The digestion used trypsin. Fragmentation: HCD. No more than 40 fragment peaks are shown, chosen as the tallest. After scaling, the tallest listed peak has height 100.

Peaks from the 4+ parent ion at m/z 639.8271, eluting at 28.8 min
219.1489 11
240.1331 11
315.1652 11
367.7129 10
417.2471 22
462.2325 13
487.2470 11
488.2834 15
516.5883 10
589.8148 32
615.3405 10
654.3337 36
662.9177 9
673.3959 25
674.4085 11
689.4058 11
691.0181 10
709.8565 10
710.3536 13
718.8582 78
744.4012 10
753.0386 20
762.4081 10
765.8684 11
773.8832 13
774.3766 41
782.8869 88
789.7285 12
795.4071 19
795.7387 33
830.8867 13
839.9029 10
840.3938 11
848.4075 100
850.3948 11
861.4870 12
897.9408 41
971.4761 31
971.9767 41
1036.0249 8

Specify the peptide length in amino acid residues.
A total of 22 residues.

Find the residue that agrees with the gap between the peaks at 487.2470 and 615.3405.
Delta = 128.0935; match: lysine (K) (residue mass 128.0950).

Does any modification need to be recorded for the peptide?
Nope.

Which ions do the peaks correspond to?
417.25: y3 +LER; 488.28: y4 +A; 673.40: y6 +GK; 589.81: y10++; 654.33: y11++ +E; 718.86: y12++ +E; 782.89: y13++ +Q; 848.41: y14++ +M; 897.94: y15++ +V; 971.48: y16++ +F; 795.41: y20+++; 487.25: b5; 615.34: b6 +K; 762.41: b7 +F; 861.49: b8 +V; 709.86: y12-H2O++; 710.35: y12-NH3++; 773.88: y13-H2O++; 774.38: y13-NH3++; 839.90: y14-NH3++; 744.40: b7-H2O; 315.17: int(KGE); 462.23: int(GEKF); 795.74: y20+++ isotope; 971.98: y16++ isotope

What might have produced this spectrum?
TAKGEKFVMQEEFSRDGKALER
Confidence: 99%
Alternative assignments: none close